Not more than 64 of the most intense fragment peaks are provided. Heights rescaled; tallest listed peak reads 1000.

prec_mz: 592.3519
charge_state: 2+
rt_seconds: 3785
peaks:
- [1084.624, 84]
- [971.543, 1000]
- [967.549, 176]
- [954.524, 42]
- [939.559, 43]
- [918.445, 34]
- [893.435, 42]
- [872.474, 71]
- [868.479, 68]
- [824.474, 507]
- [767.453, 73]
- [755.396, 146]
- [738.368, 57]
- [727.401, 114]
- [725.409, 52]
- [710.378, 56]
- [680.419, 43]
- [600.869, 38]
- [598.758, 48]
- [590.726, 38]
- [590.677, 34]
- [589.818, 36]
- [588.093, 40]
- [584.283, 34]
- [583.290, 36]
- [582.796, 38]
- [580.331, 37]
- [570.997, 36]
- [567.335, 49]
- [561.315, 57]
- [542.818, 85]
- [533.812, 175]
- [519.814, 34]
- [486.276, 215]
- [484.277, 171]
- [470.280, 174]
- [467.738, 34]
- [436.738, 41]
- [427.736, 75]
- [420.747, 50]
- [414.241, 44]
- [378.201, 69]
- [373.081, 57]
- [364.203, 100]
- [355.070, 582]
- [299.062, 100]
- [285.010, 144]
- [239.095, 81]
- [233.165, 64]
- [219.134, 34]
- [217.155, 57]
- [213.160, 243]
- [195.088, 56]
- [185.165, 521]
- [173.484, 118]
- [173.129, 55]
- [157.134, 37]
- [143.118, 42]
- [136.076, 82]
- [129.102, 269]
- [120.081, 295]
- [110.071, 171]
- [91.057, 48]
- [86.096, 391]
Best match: VLFGSLRGHVV (confidence 99%)
Mods: none
Formula: C55H90N16O13
Calculated monoisotopic mass: 1182.6873 Da
Mass error: +1.6 ppm
Matched intensity: 56%
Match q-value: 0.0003
From protein: Helicase-like transcription factor (HLTF, Q14527)
Protein positions: 58-68
Protein's organism: Homo sapiens
Stretches of unproven order: R7-H9
Fragment assignments: 86.096 (immonium L/I), 110.071 (immonium H), 120.081 (immonium F), 185.165 (a2), 195.088 (internal GH), 213.160 (b2), 217.155 (y2), 484.277 (b9(2+)), 486.276 (y9(2+)), 533.812 (b10(2+)), 542.818 (y10(2+)), 567.335 (y5), 680.419 (y6), 767.453 (y7), 824.474 (y8), 939.559 (a9), 954.524 (y9-NH3), 967.549 (b9), 971.543 (y9), 1084.624 (y10)

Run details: Source species: Homo sapiens. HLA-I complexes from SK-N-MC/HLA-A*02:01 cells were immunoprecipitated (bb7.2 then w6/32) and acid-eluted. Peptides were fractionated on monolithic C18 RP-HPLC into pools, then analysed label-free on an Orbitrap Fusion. Conditions of this sample: run type: fraction series; strain: SK-N-MC expressing HLA-A*02:01; material: cells; health: Ewing sarcoma; treatment: interferon gamma; dose: 100 IU/mL; time: 24 h; extract: HLA class I peptides (bb7.2 immunoprecipitation); fraction: 4. Measurement was carried out with no protease digestion. Fragment spectra were generated by HCD and measured on Orbitrap Fusion.